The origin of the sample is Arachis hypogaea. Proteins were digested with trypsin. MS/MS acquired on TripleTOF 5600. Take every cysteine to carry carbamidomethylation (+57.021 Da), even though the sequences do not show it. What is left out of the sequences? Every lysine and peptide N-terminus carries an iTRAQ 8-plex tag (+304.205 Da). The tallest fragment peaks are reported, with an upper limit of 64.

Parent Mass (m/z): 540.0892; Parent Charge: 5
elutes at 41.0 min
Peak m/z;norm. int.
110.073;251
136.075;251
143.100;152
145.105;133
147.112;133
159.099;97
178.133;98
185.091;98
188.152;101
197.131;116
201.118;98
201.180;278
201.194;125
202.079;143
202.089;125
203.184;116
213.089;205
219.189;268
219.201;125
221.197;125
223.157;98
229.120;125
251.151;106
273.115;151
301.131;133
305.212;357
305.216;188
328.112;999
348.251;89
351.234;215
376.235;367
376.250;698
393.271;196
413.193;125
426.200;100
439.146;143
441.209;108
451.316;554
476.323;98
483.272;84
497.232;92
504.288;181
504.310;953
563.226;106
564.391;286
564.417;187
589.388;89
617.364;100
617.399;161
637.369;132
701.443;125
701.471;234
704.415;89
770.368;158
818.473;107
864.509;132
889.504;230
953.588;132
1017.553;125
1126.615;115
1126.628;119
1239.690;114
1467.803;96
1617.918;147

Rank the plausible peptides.
AQISNAQPDDLIDFYHLK (99%)

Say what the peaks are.
imm(H) 110.073; imm(Y) 136.075; whole tag 305.212; PDD internal 328.112; a1 348.251; y3^2 351.234; b1 376.250; y1 451.316; b2 504.310; DFYH internal 563.226; a3 589.388; b3 617.399; y3 701.471; b4 704.415; b5 818.473; y4 864.509; b6 889.504; b7 1017.553; y6 1126.615; y7 1239.690; y9 1467.803